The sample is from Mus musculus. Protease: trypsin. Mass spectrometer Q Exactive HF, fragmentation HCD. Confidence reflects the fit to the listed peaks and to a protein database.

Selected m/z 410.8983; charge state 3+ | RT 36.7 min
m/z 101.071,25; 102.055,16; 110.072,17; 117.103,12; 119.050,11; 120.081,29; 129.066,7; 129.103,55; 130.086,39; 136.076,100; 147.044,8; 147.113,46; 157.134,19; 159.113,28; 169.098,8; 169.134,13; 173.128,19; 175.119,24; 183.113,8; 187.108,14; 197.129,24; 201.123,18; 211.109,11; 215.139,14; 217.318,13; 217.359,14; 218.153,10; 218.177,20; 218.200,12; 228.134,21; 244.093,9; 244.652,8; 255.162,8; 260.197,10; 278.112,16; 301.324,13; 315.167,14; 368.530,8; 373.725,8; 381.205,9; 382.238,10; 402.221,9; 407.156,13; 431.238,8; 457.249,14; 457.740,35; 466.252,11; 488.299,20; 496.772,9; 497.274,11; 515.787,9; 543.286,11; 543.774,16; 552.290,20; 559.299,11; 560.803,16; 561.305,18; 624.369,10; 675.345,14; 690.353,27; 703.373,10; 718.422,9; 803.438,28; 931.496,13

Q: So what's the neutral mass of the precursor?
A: Computed: 1229.673 Da. Method: (m/z − 1.00728) × 3.

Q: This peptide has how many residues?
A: 11 residues in total.

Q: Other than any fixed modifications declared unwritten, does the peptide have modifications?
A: No modifications to list.

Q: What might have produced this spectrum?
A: LSVQLSDARNK - firm

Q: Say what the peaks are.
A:
101.071  immonium Q
129.103  y(1)-H2O+
130.086  y(1)-NH3+
147.113  y(1)+
173.128  a(2)+
183.113  b(2)-H2O+
201.123  b(2)+
244.652  y(4)++
315.167  int. SVQ
402.221  y(7)++
457.249  y(8)-H2O++
457.740  y(8)-NH3++
466.252  y(8)++
488.299  y(4)+
515.787  y(9)++
559.299  y(10)++
690.353  y(6)+
803.438  y(7)+
931.496  y(8)+

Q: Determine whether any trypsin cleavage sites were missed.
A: The enzyme failed to cut after R9, giving a count of 1.

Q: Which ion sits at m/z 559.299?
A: The peak at m/z 559.299 comes from y(10)++, that is, the last 10 residues (SVQLSDARNK), charge 2+.

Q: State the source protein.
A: CUE domain-containing protein 2 (Cuedc2, Q9CXX9), residues 83 to 93.

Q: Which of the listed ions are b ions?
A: b2.